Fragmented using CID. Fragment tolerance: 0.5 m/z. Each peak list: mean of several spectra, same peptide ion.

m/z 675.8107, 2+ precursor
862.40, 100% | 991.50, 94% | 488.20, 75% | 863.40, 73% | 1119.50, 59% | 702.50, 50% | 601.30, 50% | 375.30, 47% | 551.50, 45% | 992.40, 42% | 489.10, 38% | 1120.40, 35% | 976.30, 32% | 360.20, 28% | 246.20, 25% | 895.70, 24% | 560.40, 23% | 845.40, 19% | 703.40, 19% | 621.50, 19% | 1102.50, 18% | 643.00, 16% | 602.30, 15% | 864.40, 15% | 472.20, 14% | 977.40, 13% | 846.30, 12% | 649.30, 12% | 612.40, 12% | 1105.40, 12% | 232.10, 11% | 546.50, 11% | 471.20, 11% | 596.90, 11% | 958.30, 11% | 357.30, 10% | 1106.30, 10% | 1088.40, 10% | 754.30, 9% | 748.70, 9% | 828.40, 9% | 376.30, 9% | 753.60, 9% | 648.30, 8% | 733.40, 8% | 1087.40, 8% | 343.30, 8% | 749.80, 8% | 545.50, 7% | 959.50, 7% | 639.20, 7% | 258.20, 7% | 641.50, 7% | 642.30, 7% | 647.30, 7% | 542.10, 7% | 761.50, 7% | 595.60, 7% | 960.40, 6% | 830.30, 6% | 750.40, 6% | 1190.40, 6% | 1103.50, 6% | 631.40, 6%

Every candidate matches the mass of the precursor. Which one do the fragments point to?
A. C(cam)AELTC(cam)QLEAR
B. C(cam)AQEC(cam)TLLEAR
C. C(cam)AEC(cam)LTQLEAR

Select B (C(cam)AQEC(cam)TLLEAR). The counts of b and y ions that match are 11 for A, 19 for B and 12 for C.

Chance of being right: 0.99
Matched peaks:
b_2	232.10
y_2	246.20
b_3	360.20
y_3	375.30
y_3 isotope	376.30
b_4-H2O or y_4-NH3	471.20
b_4-NH3	472.20
y_4	488.20
y_9²⁺	560.40
y_5	601.30
y_5 isotope	602.30
b_5	649.30
y_6	702.50
y_6 isotope	703.40
b_6	750.40
b_7-H2O or y_7-NH3	845.40
y_7	862.40
b_8-H2O	958.30
b_8	976.30
b_8 isotope	977.40
y_8	991.50
y_8 isotope	992.40
b_9-H2O	1087.40
b_9-NH3	1088.40
y_9-NH3	1102.50
y_9-NH3 isotope	1103.50
b_9	1105.40
b_9 isotope	1106.30
y_9	1119.50
y_9 isotope	1120.40
y_10	1190.40